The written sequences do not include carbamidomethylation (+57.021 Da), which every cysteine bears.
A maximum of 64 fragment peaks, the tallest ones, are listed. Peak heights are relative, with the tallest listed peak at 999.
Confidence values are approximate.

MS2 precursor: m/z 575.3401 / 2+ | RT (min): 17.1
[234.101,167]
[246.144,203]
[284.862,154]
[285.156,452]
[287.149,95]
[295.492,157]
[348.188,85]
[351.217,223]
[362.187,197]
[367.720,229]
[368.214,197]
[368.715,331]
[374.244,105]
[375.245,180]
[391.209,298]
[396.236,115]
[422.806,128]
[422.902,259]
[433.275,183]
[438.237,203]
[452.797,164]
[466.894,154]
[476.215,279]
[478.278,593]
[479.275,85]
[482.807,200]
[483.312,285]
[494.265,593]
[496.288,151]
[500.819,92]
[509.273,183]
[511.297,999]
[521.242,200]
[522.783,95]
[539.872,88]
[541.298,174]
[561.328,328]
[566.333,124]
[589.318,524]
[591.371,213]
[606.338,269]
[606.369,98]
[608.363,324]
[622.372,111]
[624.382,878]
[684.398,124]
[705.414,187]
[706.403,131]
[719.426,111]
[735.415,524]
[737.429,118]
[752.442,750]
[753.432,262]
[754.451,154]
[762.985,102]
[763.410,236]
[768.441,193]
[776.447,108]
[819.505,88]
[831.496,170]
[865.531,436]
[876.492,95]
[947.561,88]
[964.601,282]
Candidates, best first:
1. GQVLQLHNLK (confidence 99%)
PTMs: none
Monoisotopic mass: 1148.6666 Da
Explained intensity: 44%
Fragment annotation:
| m/z | ion |
|---|---|
| 511.297 | y4 |
| 624.382 | y5 |
| 752.442 | y6 |
| 478.278 | internal-LHNL |
| 494.265 | y4-NH3 |
| 735.415 | y6-NH3 |
| 285.156 | b3 |
| 865.531 | y7 |
| 964.601 | y8 |
| 482.807 | y8(2+) |
| 368.214 | y6-NH3(2+) |
| 433.275 | y7(2+) |
| 509.273 | b5-NH3 |
| 566.333 | parent-H2O(2+) |
| 622.372 | b6-NH3 |
| 776.447 | b7 |
| 374.244 | y3 |
| 947.561 | y8-NH3 |

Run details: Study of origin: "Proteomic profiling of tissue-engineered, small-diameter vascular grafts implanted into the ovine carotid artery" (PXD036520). The sample analysed here came from Ovis aries. The enzyme used for digestion was trypsin. These spectra were measured on timsTOF Pro.